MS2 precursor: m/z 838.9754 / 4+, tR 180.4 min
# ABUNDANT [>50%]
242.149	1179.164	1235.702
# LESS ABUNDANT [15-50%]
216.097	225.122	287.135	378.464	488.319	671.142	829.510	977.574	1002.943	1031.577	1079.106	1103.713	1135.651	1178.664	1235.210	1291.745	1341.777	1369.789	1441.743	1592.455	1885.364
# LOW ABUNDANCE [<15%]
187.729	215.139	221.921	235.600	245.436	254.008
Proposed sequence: LQTNASGVLISLSDGRLQLINKSDLIDVLTR (confidence 90%)
Elemental formula: C145H254N42O48
Error: -0.0 ppm
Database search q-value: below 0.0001
From protein: Cysteine synthase/cystathionine beta-synthase family protein (CT1921, Q8KB68)
Organism: Chlorobaculum tepidum
Precursor neutral mass: 3351.872 Da
Order not shown by the fragments: L1-Q2, T3-S6, G7-V8, S11-D14, G15-K22, S23-D24, L25-D27, V28-R31
Marked peaks: 488.32 = y4, 829.51 = y7, 1031.58 = y9, 977.57 = y17²⁺, 1178.66 = y21²⁺, 1235.21 = y22²⁺, 1291.75 = y23²⁺, 1369.79 = y25²⁺, 242.15 = b2, 225.12 = b2-NH3, 215.14 = internal-LT, 216.10 = internal-TN, 287.14 = internal-TNA, 1179.16 = y21²⁺ iso1, 1235.70 = y22²⁺ iso1

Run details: Sample source (organism): Chlorobaculum tepidum TLS. Conditions of this sample: material: whole cell lysate; time: 40 hours post incubation. The protease here was trypsin. The method of fragmentation was HCD.